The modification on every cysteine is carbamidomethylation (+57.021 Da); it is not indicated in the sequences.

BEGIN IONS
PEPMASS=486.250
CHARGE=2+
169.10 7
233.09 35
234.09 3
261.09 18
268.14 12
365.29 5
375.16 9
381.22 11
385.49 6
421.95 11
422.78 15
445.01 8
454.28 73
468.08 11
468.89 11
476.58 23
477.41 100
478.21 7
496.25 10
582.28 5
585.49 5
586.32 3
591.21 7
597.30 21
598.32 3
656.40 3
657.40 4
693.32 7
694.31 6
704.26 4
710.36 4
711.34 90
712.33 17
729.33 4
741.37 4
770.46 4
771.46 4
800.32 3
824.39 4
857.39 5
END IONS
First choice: M(+15.99)INTDLSR(+6.02) [99%]
Modifications: oxidation on M1 and a heavy SILAC label on R8
Molecular formula: C32[13C]6H68N12O15S
Explained intensity: 60%
Protein match: Large ribosomal subunit protein uL4 (RPL4, P36578)
Protein positions: 284-291
Fragment annotation:
- 268.14: y2 +SR(+6.02)
- 381.22: y3 +L
- 496.25: y4 +D
- 597.30: y5 +T
- 711.34: y6 +N
- 824.39: y7 +I
- 261.09: b2 +M(+15.99)I
- 375.16: b3 +N
- 591.21: b5 +TD
- 704.26: b6 +L
- 693.32: y6-H2O
- 233.09: a2
- 477.41: p-H2O²⁺
- 598.32: y5 iso1
- 712.33: y6 iso1

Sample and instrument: Sample organism: Homo sapiens. The study searches for cellular proteins that bind the interferon-induced antiviral protein MX2 in human 293T cells. Tagged MX2, MX1, the MX2 R11-13A mutant, GFP or GFP fused to the MX2 amino-terminal domain, or empty vector were over-expressed in cells labelled by 3-plex SILAC, affinity purified, pooled and compared by binding protein ratios. Sample conditions: strain: 293T; material: cell lysate; extract: streptavidin affinity purification. For digestion, trypsin was used. Data acquired on LTQ Orbitrap Velos. MS2 resolution: low (0.5 m/z tolerance).